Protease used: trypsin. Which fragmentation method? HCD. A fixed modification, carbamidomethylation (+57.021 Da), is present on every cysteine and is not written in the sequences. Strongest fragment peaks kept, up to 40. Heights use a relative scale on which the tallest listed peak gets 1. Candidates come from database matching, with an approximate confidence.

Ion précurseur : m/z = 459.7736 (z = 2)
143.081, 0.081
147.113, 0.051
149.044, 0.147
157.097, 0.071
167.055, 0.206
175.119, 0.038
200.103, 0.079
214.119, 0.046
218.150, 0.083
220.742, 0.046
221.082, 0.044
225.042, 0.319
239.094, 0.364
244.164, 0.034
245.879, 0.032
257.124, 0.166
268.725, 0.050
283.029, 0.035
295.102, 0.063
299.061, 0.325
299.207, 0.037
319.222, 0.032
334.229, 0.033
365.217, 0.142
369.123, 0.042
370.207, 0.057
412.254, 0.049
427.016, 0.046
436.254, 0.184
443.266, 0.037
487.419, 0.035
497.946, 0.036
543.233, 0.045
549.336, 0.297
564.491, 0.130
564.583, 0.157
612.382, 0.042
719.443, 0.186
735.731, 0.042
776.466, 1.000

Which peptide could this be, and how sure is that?
#1 (carb)-VGGLLAFAK [almost certain, 99%]

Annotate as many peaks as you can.
143.081  b1+
147.113  y1+
200.103  b2+
218.150  y2+
257.124  b3+
365.217  y3+
370.207  b4+
436.254  y4+
549.336  y5+
719.443  y7+
776.466  y8+